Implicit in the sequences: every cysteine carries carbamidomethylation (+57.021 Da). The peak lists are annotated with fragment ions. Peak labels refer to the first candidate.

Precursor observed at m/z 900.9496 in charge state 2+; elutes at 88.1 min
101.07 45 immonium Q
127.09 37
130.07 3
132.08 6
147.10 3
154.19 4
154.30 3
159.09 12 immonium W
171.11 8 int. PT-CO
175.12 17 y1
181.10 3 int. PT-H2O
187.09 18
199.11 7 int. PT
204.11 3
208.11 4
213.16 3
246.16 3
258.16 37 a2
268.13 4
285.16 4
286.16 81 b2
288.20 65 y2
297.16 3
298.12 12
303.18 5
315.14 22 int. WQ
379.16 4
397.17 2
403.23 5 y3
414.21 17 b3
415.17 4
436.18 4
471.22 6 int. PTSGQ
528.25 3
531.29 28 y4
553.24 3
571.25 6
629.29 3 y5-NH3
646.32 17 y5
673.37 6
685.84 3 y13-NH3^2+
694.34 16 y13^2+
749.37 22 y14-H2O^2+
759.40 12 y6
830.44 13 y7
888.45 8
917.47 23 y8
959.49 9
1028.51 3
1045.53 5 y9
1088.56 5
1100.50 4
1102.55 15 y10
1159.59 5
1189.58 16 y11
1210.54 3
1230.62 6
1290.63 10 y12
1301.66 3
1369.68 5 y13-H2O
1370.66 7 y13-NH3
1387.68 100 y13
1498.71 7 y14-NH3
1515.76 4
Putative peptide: VWQPTSGQSAIDQDIR
Reliability: 99%
Monoisotopic mass: 1799.8802 Da
Precursor mass error: +2.5 ppm
Explained intensity: 76%
Bond coverage: 14 of 15
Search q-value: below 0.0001
Protein: Cilia- and flagella-associated protein 77 (CFAP77, A8IB22)
Location: 2-17
Taxon: Chlamydomonas reinhardtii
Order not shown by the fragments: V1-W2

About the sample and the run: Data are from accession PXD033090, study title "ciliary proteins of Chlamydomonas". Derived from Chlamydomonas reinhardtii. Conditions of this sample: strain: 21gr (CC-1690, mt+); genotype: wild type; material: cilia. Proteolysis was carried out with trypsin. Mass spectrometer Q Exactive HF, fragmentation HCD.